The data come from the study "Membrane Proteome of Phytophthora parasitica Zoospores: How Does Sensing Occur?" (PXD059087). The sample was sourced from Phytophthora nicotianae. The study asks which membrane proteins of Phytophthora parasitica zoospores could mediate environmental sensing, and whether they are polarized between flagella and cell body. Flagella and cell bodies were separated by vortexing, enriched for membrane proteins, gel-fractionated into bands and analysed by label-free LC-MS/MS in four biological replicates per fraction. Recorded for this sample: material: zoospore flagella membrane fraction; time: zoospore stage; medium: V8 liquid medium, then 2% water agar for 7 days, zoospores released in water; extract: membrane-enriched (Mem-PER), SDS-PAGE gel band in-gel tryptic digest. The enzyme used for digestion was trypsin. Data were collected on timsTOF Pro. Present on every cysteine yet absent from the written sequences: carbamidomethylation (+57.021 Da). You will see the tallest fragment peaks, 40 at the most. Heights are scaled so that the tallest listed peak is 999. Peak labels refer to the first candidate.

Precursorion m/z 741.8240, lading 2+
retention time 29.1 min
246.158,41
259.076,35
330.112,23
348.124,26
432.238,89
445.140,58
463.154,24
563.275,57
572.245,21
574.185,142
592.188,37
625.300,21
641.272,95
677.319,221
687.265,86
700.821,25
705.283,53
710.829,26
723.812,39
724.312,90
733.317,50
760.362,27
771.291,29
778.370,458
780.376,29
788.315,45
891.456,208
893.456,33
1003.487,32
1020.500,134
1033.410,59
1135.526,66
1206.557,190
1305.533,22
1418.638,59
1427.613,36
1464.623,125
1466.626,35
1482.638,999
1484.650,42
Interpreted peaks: 246.158 y2+; 432.238 y3+; 563.275 y4+; 677.319 y5+; 778.370 y6+; 891.456 y7+; 1020.500 y8+; 1135.526 y9+; 1206.557 y10+; 348.124 b3+; 463.154 b4+; 592.188 b5+; 705.283 b6+; 760.362 y6-H2O+; 1003.487 y8-NH3+; 259.076 b2-H2O+; 330.112 b3-H2O+; 445.140 b4-H2O+; 574.185 b5-H2O+; 687.265 b6-H2O+; 788.315 b7-H2O+; 1033.410 b9-H2O+; 733.317 prec-NH3++; 1482.638 prec+
Candidate peptides:
- EM(+15.99)ADELTNMWAR	0.99
PTMs: oxidation on M2
Elemental formula: C61H95N17O22S2
Calculated monoisotopic mass: 1481.6279 Da
Mass error: +3.7 ppm
Intensity explained: 81%
Bond coverage: 9 of 11
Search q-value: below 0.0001
Neutral mass: 1481.633 Da
Residues the ladder does not order: E1-M2, A11-R12